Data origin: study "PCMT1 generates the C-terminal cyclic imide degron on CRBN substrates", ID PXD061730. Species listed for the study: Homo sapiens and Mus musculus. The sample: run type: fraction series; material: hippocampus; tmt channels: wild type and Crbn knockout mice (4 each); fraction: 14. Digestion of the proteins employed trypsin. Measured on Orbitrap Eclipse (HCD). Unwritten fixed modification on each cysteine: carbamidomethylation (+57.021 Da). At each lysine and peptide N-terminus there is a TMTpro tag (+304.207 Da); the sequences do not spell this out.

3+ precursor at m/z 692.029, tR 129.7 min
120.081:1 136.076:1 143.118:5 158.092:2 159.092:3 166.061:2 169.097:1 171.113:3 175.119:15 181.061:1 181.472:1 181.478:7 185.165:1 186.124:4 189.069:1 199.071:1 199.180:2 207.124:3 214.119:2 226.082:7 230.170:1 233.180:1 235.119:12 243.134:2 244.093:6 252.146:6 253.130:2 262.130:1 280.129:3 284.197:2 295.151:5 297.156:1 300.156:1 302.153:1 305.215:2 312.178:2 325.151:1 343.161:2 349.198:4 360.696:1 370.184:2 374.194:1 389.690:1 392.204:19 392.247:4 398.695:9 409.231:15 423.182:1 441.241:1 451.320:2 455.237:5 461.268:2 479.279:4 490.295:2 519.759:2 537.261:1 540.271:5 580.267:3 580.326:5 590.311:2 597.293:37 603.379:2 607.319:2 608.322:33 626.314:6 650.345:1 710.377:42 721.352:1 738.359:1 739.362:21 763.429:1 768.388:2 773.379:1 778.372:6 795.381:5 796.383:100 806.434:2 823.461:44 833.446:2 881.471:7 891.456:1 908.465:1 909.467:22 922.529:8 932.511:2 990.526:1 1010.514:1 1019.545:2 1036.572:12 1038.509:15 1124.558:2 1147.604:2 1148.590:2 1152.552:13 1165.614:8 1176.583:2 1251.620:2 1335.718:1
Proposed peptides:
1. SSEMGIENVILGMPHR (0.99)
Elemental formula: C82[13C]7H149N23[15N]2O27S2
Calculated mass: 2073.0672 Da
Matched intensity: 84%
Bonds covered: 15 of 15
Identified fragments: 143.118 is int. GI-CO, 158.092 is y1-NH3, 171.113 is int. GI, 175.119 is y1, 186.124 is int. NV-CO, 189.069 is int. MG, 207.124 is int. PH-CO, 214.119 is int. NV, 226.082 is int. EN-H2O, 235.119 is int. PH, 243.134 is int. IE, 244.093 is int. EN, 284.197 is int. ILG, 295.151 is y2-NH3, 300.156 is int. GIE, 302.153 is int. MGI, 305.215 is cleaved tag, 312.178 is y2, 325.151 is int. ENV-H2O, 343.161 is int. ENV, 392.204 is y3-NH3, 392.247 is b1, 409.231 is y3, 423.182 is int. GMPH, 461.268 is b2-H2O, 479.279 is b2, 540.271 is y4, 580.267 is y5-NH3, 580.326 is a3, 590.311 is b3-H2O, 597.293 is y5, 608.322 is b3, 710.377 is y6, 721.352 is b4-H2O, 739.362 is b4, 768.388 is a5, 778.372 is b5-H2O, 796.383 is b5, 806.434 is y7-NH3, 823.461 is y7, 881.471 is a6, 891.456 is b6-H2O, 909.467 is b6, 922.529 is y8, 1010.514 is a7, 1019.545 is y9-NH3, 1036.572 is y9, 1038.509 is b7, 1124.558 is a8, 1147.604 is y10-H2O, 1148.590 is y10-NH3, 1152.552 is b8, 1165.614 is y10, 1251.620 is b9, 1335.718 is y12